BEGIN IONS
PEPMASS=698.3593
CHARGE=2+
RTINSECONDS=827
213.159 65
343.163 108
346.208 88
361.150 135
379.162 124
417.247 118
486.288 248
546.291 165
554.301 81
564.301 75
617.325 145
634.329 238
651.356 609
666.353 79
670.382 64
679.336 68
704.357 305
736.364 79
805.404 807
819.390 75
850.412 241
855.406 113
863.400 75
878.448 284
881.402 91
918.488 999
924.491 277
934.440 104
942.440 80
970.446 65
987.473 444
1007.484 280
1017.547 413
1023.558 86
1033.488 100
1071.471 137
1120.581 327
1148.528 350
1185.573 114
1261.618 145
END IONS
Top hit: YSQVLTSAEAAQK [very strong, 99%]
Elemental formula: C60H98N16O22 | Calculated monoisotopic mass: 1394.7042 Da | Error: -0.1 ppm | Matched intensity: 38% | From protein: Uncharacterized protein (PPAR00522_LOCUS5645, A0A7S0UY56) | Position in protein: 549-561 | Measured neutral mass: 1394.704 Da
Fragment annotation: int. VL (213.159); int. AEAA (343.163); y3 (346.208); b3-18 (361.150); b3 (379.162); y4 (417.247); y5 (546.291); y11-18^2+ (564.301); y6 (617.325); y7 (704.357); y8 (805.404); y9 (918.488); b10-17 (1033.488)

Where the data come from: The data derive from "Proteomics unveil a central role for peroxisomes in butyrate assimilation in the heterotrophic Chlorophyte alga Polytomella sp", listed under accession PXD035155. This one is from Polytomella sp. SAG 198.80. Protein cleavage by trypsin. Recorded on Q Exactive HF.